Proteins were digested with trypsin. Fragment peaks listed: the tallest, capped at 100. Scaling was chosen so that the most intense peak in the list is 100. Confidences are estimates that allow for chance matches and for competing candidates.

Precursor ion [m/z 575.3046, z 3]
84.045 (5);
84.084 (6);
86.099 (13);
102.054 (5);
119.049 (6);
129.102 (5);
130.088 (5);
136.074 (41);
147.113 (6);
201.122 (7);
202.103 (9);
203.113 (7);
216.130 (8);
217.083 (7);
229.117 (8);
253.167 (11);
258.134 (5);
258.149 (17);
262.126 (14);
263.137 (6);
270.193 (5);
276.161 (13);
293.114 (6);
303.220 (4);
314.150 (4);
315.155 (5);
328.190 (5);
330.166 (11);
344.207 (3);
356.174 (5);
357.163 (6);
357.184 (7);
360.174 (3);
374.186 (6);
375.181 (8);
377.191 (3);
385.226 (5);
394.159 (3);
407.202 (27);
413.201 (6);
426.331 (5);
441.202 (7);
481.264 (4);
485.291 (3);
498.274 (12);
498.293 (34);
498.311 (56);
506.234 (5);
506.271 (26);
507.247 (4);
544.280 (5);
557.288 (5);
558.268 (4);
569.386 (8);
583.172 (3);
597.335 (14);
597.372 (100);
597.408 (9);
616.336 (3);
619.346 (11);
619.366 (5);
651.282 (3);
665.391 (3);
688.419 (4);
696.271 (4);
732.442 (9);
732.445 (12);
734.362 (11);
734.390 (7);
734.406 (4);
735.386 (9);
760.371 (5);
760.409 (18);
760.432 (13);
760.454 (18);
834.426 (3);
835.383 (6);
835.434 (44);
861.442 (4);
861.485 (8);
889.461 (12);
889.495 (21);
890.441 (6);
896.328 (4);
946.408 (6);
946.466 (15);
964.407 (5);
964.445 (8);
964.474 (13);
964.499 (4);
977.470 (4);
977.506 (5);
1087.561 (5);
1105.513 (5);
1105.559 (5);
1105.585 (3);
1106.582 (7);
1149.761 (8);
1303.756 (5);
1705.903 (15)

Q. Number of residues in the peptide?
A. Residues: 14.

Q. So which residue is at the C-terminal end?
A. It is lysine (K).

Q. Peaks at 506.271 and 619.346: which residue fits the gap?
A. Observed 113.075, residue mass 113.084, matched to leucine or isoleucine (L/I).

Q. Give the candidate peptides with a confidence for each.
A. LRIDVYETDIVMEK (99%)

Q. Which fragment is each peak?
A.
  84.045 imm. E-H2O
  84.084 imm. K-NH3
  86.099 imm. L/I
  102.054 imm. E
  129.102 y1-H2O
  130.088 y1-NH3
  136.074 imm. Y
  147.113 y1
  201.122 internal ID-CO
  217.083 internal TD
  229.117 internal ID
  253.167 b2-NH3
  258.149 y2-H2O
  263.137 internal VY
  270.193 b2
  276.161 y2
  293.114 internal YE
  328.190 internal IDV
  330.166 internal TDI
  344.207 internal IVM
  385.226 internal RID
  394.159 internal YET
  407.202 y3
  481.264 b4-NH3
  498.311 b4
  506.271 y4
  544.280 b9-H2O++
  569.386 a5
  597.372 b5
  619.346 y5
  732.445 a6
  734.362 y6
  760.432 b6
  835.434 y7
  861.485 a7
  889.461 b7
  946.466 y8-H2O
  964.474 y8
  1087.561 b9-H2O
  1105.559 b9

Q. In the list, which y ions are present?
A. y1, y2, y3, y4, y5, y6, y7 and y8.